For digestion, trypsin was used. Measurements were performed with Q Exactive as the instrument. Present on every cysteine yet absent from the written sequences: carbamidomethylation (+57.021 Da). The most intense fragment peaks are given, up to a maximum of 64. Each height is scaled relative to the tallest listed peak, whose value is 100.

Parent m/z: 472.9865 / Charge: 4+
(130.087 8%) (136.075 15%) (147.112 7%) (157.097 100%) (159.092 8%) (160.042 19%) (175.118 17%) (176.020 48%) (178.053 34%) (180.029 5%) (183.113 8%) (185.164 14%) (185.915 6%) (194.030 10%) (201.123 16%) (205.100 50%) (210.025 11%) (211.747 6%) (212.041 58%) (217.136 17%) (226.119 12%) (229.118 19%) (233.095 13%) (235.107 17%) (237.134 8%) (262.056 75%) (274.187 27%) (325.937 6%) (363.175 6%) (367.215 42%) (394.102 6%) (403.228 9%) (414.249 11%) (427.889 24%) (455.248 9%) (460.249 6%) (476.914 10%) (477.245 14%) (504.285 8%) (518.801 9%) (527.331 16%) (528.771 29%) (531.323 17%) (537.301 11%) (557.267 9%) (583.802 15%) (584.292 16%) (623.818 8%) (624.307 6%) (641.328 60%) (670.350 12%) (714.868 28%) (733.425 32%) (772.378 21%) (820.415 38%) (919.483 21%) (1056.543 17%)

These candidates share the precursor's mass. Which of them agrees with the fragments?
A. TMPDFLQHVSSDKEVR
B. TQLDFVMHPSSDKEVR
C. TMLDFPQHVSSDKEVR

C, i.e. TMLDFPQHVSSDKEVR.

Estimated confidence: 99%
Peak assignments: 175.118 y1; 274.187 y2; 403.228 y3; 531.323 y4; 820.415 y7; 919.483 y8; 460.249 y8++; 1056.543 y9; 528.771 y9++; 641.328 y11++; 427.889 y11+++; 714.868 y12++; 476.914 y12+++; 772.378 y13++; 233.095 b2; 583.802 y10-H2O++; 584.292 y10-NH3++; 205.100 a2; 363.175 PQH internal; 477.245 y12+++ isotope